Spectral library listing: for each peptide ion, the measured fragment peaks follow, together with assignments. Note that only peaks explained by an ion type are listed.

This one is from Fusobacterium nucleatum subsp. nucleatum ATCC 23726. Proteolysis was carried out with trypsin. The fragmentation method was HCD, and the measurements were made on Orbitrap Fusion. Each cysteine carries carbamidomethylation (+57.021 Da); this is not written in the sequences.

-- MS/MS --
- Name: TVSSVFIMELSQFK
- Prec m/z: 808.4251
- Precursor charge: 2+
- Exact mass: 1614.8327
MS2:
147.113 [94] <y(1)> / 173.129 [999] <a(2)> / 201.124 [535] <b(2)> / 216.098 [76] <SQ internal> / 233.165 [53] <FI-CO internal>
245.132 [38] <IM internal> / 256.130 [172] <VSS-H2O internal> / 261.091 [109] <ME internal> / 261.160 [60] <FI internal> / 270.145 [74] <b(3)-H2O>
274.140 [71] <VSS internal> / 288.156 [91] <b(3)> / 294.182 [126] <y(2)> / 329.182 [41] <LSQ internal> / 357.178 [204] <b(4)-H2O>
374.175 [125] <IME internal> / 404.230 [76] <y(3)-H2O> / 405.214 [73] <y(3)-NH3> / 421.209 [88] <SSVF internal> / 422.241 [85] <y(3)>
456.247 [68] <b(5)-H2O> / 509.273 [311] <y(4)> / 521.244 [101] <FIME internal> / 622.357 [176] <y(5)> / 751.399 [135] <y(6)>
882.440 [273] <y(7)> / 995.524 [162] <y(8)> / 1142.591 [267] <y(9)> / 1415.726 [111] <y(12)>
Chance of being right: 99%

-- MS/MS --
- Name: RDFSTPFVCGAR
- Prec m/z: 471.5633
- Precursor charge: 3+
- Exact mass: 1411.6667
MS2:
158.093 [133] <y(1)-NH3> / 175.119 [328] <y(1)> / 217.134 [327] <PF-CO internal> / 245.129 [155] <PF internal> / 272.137 [322] <b(2)>
289.097 [149] <CGA internal> / 303.178 [271] <y(3)> / 419.205 [143] <b(3)> / 446.183 [244] <y(4)-NH3> / 463.210 [940] <y(4)>
488.227 [330] <b(4)-H2O> / 506.237 [206] <b(4)> / 562.277 [999] <y(5)> / 579.290 [542] <a(5)> / 589.275 [590] <b(5)-H2O>
607.285 [756] <b(5)> / 709.347 [578] <y(6)> / 806.399 [342] <y(7)> / 823.412 [423] <a(7)> / 851.408 [198] <b(7)>
Chance of being right: 99%

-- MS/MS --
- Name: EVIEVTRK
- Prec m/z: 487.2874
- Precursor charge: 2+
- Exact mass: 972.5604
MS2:
102.055 [127] <a(1)> / 129.102 [535] <y(1)-H2O> / 130.086 [195] <y(1)-NH3> / 147.113 [279] <y(1)> / 201.124 [999] <a(2)>
211.108 [112] <b(2)-H2O> / 215.139 [176] <IE-CO internal> / 229.119 [340] <b(2)> / 243.135 [177] <IE internal> / 373.233 [88] <y(6)^2>
404.263 [202] <y(3)> / 503.331 [551] <y(4)> / 614.364 [132] <y(5)-H2O> / 632.374 [945] <y(5)> / 745.459 [646] <y(6)>
Chance of being right: 99%